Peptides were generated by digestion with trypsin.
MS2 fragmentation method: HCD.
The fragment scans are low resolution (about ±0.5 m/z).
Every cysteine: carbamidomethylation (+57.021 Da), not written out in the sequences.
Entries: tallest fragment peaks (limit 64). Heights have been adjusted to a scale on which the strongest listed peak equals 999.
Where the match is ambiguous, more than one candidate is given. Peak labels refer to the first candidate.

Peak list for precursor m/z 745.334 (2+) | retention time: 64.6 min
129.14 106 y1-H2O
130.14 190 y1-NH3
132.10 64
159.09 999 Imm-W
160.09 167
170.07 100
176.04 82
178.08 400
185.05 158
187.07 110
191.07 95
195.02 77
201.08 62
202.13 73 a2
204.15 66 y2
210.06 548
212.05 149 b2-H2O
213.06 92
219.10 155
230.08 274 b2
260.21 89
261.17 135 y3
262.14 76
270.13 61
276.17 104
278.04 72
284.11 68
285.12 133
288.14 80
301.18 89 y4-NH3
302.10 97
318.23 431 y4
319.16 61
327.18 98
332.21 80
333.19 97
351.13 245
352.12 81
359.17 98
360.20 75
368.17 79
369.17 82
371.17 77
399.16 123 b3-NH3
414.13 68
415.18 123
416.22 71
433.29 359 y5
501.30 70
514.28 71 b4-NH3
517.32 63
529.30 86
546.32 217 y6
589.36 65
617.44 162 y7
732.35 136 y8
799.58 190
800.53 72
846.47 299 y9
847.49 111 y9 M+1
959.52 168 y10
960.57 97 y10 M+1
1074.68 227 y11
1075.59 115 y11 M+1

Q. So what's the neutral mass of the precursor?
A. That works out to 1488.653 Da: (m/z − 1.00728) × 2.

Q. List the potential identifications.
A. {"DNWDLNDALDGGGK": "99%"}

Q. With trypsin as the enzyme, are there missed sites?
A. None.

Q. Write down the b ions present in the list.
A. b2.

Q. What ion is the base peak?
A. The peak at m/z 159.09 is assigned to Imm-W, which represents the immonium ion of tryptophan.

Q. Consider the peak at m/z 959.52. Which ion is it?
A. The ion y10 accounts for m/z 959.52: the last 10 residues (LNDALDGGGK), charge 1+.